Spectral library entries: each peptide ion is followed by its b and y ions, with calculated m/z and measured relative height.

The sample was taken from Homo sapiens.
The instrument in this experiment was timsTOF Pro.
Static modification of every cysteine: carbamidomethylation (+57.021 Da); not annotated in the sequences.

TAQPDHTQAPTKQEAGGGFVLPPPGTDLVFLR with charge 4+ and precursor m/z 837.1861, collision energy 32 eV
376.172	9	b(7)^2
435.271	12	y(3)
509.290	40	y(9)^2
534.340	3	y(4)
557.816	17	y(10)^2
606.343	100	y(11)^2
650.289	2	b(6)
662.885	24	y(12)^2
751.337	14	b(7)
767.368	14	b(14)^2
879.396	18	b(8)
888.419	14	b(18)^2
920.520	15	y(8)
950.433	8	b(9)
961.953	25	b(19)^2
1011.487	26	b(20)^2
1017.573	9	y(9)
1068.029	22	b(21)^2
1114.625	14	y(10)
1148.533	11	b(11)
1211.678	2	y(11)
1324.762	7	y(12)

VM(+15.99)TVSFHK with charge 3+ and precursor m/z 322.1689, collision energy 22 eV
284.172	100	y(2)
431.240	72	y(3)
518.272	26	y(4)
617.341	34	y(5)
718.388	52	y(6)

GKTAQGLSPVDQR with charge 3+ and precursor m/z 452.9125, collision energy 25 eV
303.178	40	y(2)
307.666	62	y(5)^2
351.182	42	y(6)^2
358.208	23	b(4)
418.204	100	y(3)
436.235	34	y(8)^2
486.267	17	b(5)
517.273	39	y(4)
543.289	27	b(6)
614.326	60	y(5)
656.373	15	b(7)
701.358	28	y(6)
743.405	14	b(8)
814.442	15	y(7)
871.463	19	y(8)

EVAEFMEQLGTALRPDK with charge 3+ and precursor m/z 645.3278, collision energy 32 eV
300.155	75	b(3)
515.294	37	y(4)
614.338	72	y(11)^2
628.378	34	y(5)
679.858	74	y(12)^2
699.415	83	y(6)
753.393	100	y(13)^2
800.462	39	y(7)
817.914	75	y(14)^2
853.433	51	y(15)^2
857.484	44	y(8)
902.967	25	y(16)^2
970.568	36	y(9)

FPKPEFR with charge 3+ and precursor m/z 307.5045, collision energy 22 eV
322.187	38	y(2)
451.230	56	y(3)
548.283	100	y(4)
599.319	46	b(5)
676.378	19	y(5)